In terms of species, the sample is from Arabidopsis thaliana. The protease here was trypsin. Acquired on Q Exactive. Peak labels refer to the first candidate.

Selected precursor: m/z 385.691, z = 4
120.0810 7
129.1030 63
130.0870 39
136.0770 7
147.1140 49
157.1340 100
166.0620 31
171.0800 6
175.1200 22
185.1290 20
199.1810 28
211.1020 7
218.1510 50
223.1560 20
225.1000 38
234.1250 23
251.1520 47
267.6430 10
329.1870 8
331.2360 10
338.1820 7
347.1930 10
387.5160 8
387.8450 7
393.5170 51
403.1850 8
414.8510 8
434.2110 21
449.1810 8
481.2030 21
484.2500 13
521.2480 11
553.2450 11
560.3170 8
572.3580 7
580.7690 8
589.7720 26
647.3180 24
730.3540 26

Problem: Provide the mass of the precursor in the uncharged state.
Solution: It is 1538.735 Da, since (m/z − 1.00728) × 4 gives that value.

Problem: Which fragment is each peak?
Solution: y1 +K = 147.11; y2 +A = 218.15; y3 +E = 347.19; y4 +H = 484.25; y5 +Y = 647.32; y9^2+ = 553.25; y10^3+ +H = 414.85; b2 +AL = 185.13; y1-H2O = 129.10; y1-NH3 = 130.09; y3-H2O = 329.19; y6-CH4SO = 730.35; a2 = 157.13; internal LHS = 338.18; immonium Y = 136.08

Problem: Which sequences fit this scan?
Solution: {"ALLHSSHM[+15.9949]YHEAK": 0.99}

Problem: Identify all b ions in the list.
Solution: b2.

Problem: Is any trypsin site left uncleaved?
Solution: The peptide contains none.